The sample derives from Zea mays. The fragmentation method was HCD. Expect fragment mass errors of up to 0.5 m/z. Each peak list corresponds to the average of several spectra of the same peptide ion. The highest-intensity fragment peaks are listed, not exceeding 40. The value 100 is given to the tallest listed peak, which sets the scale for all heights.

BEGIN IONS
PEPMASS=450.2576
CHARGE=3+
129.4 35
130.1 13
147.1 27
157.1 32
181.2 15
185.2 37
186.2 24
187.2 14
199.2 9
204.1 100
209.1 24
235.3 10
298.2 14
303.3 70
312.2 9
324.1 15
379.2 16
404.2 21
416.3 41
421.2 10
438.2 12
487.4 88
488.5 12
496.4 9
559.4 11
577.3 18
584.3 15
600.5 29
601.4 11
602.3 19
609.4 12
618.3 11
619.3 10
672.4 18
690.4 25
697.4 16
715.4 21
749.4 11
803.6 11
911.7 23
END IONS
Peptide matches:
1. NDAHPTLLALVGK (99%)
PTMs: none
Formula: C60H101N17O18
Calculated monoisotopic mass: 1347.7510 Da
Share of listed intensity explained: 50%
Annotation:
130.1  y(1)-NH3
147.1  y(1)
204.1  y(2)
303.3  y(3)
416.3  y(4)
421.2  b(4)-NH3
438.2  b(4)
487.4  y(5)
488.5  y(5) M+1
600.5  y(6)
601.4  y(6) M+1
618.3  y(12)++ or b(6)-H2O
749.4  b(7)
911.7  y(9)